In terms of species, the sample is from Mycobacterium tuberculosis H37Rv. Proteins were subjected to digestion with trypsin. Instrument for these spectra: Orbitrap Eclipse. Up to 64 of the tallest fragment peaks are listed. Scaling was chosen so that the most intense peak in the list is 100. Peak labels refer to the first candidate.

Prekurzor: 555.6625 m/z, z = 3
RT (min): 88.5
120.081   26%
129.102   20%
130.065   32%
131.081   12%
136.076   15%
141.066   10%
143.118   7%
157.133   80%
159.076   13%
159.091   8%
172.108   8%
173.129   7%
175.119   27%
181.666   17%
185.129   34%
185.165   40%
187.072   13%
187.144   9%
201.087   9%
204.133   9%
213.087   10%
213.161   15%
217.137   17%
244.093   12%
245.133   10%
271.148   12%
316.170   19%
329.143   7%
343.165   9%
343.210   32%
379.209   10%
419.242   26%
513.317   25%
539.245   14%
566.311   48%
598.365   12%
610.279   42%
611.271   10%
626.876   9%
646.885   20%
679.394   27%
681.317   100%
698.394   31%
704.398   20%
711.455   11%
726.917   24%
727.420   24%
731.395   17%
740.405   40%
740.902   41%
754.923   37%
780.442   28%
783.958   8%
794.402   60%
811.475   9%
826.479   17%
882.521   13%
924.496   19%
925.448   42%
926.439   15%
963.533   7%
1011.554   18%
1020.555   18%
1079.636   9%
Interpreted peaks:
175.119	y(1)
343.210	y(3)
172.108	y(3)^2+
513.317	y(5)
698.394	y(7)
811.475	y(8)
882.521	y(9)
1011.554	y(10)
626.876	y(12)^2+
726.917	y(14)^2+
213.161	b(2)
419.242	b(8)-NH3^2+
185.165	a(2)
727.420	y(14)^2+ isotope
Assignment: VLAELKEALGQGIPAR
ID confidence: 0.99
Modifications: none | Formula: C74H129N21O22 | Precursor mass error: +2.1 ppm | Matched intensity: 22% | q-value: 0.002 | Protein match: 5-methyltetrahydropteroyltriglutamate--homocysteine methyltransferase (metE, P9WK07) | Position in protein: 144-159 | Residues whose order the peaks leave open: V1-L2, A3-E4, L5-K6, G10-Q11, G12-I13, P14-A15